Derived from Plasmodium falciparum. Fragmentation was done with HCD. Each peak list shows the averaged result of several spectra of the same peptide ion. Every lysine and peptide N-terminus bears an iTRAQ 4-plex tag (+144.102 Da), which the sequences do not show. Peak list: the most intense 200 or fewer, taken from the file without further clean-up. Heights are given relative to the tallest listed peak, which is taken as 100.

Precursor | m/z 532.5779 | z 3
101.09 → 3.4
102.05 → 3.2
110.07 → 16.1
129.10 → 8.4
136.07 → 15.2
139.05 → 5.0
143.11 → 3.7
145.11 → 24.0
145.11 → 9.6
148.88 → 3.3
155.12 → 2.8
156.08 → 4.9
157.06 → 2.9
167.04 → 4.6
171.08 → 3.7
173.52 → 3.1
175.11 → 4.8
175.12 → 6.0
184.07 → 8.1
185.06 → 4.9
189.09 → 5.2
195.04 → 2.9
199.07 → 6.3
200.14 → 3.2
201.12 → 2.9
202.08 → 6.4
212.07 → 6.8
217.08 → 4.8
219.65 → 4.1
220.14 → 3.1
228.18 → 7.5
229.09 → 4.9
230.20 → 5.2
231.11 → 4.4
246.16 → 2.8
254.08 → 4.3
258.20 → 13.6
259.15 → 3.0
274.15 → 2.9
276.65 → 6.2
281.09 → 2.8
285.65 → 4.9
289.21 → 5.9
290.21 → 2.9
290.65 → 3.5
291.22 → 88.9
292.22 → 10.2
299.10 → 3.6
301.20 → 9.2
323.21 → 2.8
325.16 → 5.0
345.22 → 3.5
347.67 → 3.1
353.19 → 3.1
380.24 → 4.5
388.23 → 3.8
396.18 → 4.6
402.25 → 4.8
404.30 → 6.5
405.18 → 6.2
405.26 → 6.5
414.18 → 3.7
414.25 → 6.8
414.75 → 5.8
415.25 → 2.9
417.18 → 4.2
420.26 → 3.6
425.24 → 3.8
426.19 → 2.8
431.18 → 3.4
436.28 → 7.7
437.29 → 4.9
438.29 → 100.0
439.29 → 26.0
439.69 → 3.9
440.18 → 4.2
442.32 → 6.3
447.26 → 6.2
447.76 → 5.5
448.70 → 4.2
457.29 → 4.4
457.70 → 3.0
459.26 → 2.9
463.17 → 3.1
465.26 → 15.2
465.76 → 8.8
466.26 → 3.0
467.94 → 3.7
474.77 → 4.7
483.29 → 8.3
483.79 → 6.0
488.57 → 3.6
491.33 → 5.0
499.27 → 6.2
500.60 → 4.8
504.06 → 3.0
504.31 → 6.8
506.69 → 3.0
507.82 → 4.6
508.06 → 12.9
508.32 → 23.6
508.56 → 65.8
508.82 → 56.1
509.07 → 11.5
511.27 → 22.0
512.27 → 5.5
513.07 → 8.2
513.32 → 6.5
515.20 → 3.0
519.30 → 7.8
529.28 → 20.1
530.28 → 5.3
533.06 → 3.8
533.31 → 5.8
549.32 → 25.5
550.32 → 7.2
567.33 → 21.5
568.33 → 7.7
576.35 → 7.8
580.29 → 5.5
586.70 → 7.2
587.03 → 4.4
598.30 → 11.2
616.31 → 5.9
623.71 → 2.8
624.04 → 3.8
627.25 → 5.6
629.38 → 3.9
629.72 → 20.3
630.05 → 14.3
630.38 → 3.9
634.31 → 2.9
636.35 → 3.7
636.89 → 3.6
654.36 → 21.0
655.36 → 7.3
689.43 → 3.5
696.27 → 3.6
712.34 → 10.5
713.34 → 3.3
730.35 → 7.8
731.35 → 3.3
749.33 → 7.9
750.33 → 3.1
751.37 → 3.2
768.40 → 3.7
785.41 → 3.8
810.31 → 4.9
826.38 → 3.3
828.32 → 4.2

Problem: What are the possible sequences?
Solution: ISS(+79.97)DSNNSEFK
Probability: 85%
Lower-ranked matches: IS(+79.97)SDSNNSEFK 10%
The fragments leave the site open.

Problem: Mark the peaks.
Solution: 291.22 -> y1, 438.29 -> y2, 219.65 -> y2(2+), 567.33 -> y3, 654.36 -> y4, 768.40 -> y5, 258.20 -> b1, 345.22 -> b2, 627.25 -> b4, 828.32 -> b6, 549.32 -> y3-H2O, 636.35 -> y4-H2O, 414.25 -> b3-H3PO4, 529.28 -> b4-H3PO4, 616.31 -> b5-H3PO4, 696.27 -> b5-H2O, 730.35 -> b6-H3PO4, 810.31 -> b6-H2O, 230.20 -> a1, 102.05 -> imm E, 145.11 -> tag ion, 292.22 -> y1 M+1, 415.25 -> b3-H3PO4 M+1, 439.29 -> y2 M+1, 530.28 -> b4-H3PO4 M+1, 550.32 -> y3-H2O M+1, 568.33 -> y3 M+1, 655.36 -> y4 M+1, 731.35 -> b6-H3PO4 M+1

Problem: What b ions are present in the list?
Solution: b1, b2, b4 and b6.

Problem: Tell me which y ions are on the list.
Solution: y1, y2, y3, y4 and y5.

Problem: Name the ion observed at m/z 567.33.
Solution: m/z 567.33 is labelled y3, which refers to the last 3 residues (EFK), charge 1+.